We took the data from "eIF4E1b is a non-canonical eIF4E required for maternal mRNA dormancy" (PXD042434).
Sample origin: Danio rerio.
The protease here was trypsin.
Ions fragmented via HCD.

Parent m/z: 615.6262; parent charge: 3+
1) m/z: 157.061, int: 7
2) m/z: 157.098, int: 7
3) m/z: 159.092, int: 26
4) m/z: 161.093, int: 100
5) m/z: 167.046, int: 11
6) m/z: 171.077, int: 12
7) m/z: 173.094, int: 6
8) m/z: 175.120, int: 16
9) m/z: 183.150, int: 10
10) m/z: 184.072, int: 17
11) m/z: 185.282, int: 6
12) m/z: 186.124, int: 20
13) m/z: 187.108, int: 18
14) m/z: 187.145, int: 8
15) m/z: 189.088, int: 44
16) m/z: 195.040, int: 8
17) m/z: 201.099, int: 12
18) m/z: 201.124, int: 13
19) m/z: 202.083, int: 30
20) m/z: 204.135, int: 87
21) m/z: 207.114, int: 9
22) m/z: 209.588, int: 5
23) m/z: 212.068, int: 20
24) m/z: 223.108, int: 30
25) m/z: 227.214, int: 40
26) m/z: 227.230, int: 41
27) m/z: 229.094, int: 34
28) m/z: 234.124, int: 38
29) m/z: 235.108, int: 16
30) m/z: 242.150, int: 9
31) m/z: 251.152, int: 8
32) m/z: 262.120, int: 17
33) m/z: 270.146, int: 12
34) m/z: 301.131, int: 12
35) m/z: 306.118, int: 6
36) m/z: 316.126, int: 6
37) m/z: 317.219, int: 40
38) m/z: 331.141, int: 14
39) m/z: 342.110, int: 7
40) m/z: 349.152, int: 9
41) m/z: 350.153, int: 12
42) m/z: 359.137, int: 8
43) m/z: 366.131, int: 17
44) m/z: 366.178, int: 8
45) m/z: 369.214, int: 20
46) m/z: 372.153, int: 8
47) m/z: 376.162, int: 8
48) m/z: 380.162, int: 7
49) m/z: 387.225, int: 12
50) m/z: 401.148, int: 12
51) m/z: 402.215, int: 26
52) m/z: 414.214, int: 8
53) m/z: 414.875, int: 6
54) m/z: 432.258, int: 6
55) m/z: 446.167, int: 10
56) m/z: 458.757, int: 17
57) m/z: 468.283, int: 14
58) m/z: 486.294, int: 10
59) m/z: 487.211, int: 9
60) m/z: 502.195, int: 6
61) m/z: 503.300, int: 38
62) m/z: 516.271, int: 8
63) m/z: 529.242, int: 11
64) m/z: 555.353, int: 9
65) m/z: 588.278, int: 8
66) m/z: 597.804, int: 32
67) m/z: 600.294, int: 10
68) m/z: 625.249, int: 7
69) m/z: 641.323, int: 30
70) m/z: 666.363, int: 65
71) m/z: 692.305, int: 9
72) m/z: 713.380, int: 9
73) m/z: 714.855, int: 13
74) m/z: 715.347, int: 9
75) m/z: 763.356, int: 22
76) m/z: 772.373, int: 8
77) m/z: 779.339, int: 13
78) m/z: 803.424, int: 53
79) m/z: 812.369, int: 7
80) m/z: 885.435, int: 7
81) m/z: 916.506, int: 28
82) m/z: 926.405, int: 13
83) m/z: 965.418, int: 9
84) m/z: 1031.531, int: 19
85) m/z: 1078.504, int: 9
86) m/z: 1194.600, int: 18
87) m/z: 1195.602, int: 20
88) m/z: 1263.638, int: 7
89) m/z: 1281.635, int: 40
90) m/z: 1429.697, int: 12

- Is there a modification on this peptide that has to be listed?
  No, none to report.

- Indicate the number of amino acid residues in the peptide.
  15 residues long.

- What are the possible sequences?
  TSNNFSYDIHYWLGK
Probability correct: 99%

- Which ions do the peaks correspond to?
  204.135 y2+
317.219 y3+
503.300 y4+
666.363 y5+
803.424 y6+
402.215 y6++
916.506 y7+
458.757 y7++
1031.531 y8+
516.271 y8++
1194.600 y9+
597.804 y9++
1281.635 y10+
641.323 y10++
714.855 y11++
189.088 b2+
186.124 y2-H2O+
187.108 y2-NH3+
763.356 y12-NH3++
171.077 b2-H2O+
812.369 b13-H2O++
161.093 a2+
184.072 internal SN-H2O
201.099 internal NN-CO
202.083 internal SN
207.114 internal FS-CO
229.094 internal NN
234.124 internal NF-CO
235.108 internal FS
251.152 internal IH
262.120 internal NF
301.131 internal HY
316.126 internal SNN
331.141 internal NFS-H2O
349.152 internal NFS
350.153 internal YW
366.131 internal SYD
366.178 internal DIH
376.162 internal NNF
414.214 internal IHY
487.211 internal HYW
529.242 internal YDIH
600.294 internal IHYW
159.092 immonium W
1195.602 y9+ 13C

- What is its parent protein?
  Villin-1 (vil1, F1QVU3), residues 55 to 69.